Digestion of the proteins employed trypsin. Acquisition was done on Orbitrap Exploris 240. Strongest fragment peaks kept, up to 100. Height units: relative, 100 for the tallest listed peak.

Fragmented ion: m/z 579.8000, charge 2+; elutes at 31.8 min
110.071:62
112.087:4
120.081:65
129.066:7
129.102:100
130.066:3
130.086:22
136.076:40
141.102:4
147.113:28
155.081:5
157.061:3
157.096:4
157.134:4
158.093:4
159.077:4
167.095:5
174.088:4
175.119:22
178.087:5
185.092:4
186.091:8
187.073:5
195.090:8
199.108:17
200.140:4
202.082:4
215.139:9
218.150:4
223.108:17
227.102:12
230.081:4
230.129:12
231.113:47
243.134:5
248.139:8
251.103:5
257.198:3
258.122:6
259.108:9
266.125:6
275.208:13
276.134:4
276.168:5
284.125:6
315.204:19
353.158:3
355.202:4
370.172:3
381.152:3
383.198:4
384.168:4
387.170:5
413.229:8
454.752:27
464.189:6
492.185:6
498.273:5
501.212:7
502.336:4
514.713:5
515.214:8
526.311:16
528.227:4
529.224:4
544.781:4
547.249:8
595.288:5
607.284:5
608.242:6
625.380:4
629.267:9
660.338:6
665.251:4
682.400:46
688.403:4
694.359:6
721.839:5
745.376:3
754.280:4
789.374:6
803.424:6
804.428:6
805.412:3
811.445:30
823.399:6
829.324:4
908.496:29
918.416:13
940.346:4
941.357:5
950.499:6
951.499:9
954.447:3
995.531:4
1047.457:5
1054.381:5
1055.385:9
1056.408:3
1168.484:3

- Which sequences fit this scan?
  1. YSPEGVLHTR (confidence 0.99)

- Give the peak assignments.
  110.071 is Imm-H, 112.087 is Imm-R-NH3, 136.076 is Imm-Y, 158.093 is y1-NH3, 175.119 is y1, 223.108 is a2, 251.103 is b2, 276.168 is y2, 284.125 is internal PEG, 413.229 is y3, 454.752 is y8++, 498.273 is y9++, 526.311 is y4, 625.380 is y5, 682.400 is y6, 811.445 is y7, 908.496 is y8, 995.531 is y9
Further peaks fit a co-eluting peptide: QFQDAGHFDADNIKK, charge 3, m/z 578.61; its peaks: 147.113 is y1, 275.208 is y2, 276.134 is b2, 502.336 is y4, 688.403 is y6, 803.424 is y7, 950.499 is y8